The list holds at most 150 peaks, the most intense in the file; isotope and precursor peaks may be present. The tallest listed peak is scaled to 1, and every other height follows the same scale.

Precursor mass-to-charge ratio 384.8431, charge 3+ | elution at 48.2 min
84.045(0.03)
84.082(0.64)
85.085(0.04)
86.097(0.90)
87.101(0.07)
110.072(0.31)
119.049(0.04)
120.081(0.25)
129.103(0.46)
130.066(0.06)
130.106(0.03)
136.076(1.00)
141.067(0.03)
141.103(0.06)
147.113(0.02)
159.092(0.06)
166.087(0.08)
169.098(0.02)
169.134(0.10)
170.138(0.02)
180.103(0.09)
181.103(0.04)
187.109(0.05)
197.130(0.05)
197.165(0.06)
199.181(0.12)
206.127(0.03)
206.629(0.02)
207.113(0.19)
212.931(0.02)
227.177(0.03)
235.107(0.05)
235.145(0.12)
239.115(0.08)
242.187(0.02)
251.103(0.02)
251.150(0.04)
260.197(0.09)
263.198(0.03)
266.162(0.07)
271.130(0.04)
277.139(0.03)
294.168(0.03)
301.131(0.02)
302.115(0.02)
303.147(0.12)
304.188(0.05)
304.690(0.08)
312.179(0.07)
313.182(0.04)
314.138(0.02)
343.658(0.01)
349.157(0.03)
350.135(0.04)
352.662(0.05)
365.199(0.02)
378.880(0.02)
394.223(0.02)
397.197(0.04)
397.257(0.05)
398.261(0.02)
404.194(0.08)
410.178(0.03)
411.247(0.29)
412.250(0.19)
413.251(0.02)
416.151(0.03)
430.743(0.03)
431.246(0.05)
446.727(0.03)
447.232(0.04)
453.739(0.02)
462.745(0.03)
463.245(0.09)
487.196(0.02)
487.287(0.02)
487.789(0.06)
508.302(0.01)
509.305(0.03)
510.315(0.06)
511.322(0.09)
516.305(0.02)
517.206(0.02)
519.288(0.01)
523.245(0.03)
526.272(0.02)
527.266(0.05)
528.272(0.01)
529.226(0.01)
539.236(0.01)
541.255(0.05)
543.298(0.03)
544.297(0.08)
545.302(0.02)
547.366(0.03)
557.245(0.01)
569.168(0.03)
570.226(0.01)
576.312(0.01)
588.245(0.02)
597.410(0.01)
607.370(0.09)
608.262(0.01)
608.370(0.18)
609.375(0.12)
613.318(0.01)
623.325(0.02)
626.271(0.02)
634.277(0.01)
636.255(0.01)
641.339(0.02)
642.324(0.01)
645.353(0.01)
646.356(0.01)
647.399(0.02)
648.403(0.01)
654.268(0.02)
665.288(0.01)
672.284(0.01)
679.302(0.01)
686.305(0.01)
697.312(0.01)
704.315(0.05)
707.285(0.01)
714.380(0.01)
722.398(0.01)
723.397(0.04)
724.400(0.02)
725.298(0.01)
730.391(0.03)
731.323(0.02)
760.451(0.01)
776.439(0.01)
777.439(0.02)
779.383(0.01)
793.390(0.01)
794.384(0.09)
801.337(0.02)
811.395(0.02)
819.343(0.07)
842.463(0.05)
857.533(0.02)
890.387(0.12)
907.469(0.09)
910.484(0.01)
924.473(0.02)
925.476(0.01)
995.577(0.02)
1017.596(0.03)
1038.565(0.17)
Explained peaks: {"166.087": "y1 +F", "303.147": "y2 +H", "404.194": "y3 +T", "541.255": "y4 +H", "271.130": "y4++", "704.315": "y5 +Y", "352.662": "y5++", "819.343": "y6 +D", "410.178": "y6++", "890.387": "y7 +A", "523.245": "y4-H2O", "686.305": "y5-H2O", "343.658": "y5-H2O++", "801.337": "y6-H2O", "731.323": "b6-H2O", "235.145": "a2", "350.135": "internal YAD", "487.196": "internal ADYH", "517.206": "internal DYHT", "539.236": "internal YHTH", "110.072": "Imm-H", "120.081": "Imm-F", "136.076": "Imm-Y"}
Proposed peptide: VYADYHTHF
Posterior probability: 99%
Chemical formula: C55H69N13O15
Theoretical neutral mass: 1151.5036 Da
Intensity explained: 27%
Bonds covered: 7 of 8
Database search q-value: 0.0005
Neutral mass: 1151.507 Da
Order not fixed by the main ion series: V1-Y2

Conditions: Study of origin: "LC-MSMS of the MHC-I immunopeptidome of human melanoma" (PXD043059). Species of origin: Homo sapiens. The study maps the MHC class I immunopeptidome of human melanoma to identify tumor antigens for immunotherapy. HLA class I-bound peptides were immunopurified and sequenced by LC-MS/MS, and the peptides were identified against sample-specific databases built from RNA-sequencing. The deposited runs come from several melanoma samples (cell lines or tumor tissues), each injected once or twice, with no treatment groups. Experimental condition: extract: MHC class I immunoprecipitated peptides. The peptides were analyzed without enzymatic digestion. Data were collected on orbitrap.